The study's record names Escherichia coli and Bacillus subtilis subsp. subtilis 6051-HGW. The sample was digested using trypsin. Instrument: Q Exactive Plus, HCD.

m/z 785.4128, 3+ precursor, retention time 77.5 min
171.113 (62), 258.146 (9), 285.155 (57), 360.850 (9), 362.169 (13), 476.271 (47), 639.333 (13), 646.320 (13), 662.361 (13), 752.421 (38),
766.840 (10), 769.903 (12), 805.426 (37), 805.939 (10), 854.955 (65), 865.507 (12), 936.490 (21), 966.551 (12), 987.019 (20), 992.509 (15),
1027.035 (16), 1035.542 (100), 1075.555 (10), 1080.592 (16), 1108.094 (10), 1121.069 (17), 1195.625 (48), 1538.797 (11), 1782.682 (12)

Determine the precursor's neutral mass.
In daltons, 2353.217, from (m/z − 1.00728) × 3.

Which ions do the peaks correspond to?
171.113 b2 | 258.146 y2-H2O | 285.155 b3 | 362.169 int(PTY) | 476.271 y4 | 639.333 y5 | 646.320 b6 | 662.361 y11 2+ | 752.421 y6 | 769.903 y13 2+ | 805.426 y14 2+ | 854.955 y15 2+ | 865.507 y7 | 936.490 y16 2+ | 966.551 y8 | 987.019 y17 2+ | 1027.035 y18-NH3 2+ | 1035.542 y18 2+ | 1080.592 y9 | 1121.069 y20 2+ | 1195.625 y10 | 1538.797 y13

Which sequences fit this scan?
LGNPTYVATNKN(+0.98)NTILYSIEK, probability 0.90; or LGNPTYVATNKNN(+0.98)TILYSIEK, probability 0.05

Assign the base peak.
The peak at m/z 1035.542 is the ion y18 2+, which here means the last 18 residues (PTYVATNKNNTILYSIEK), charge 2+.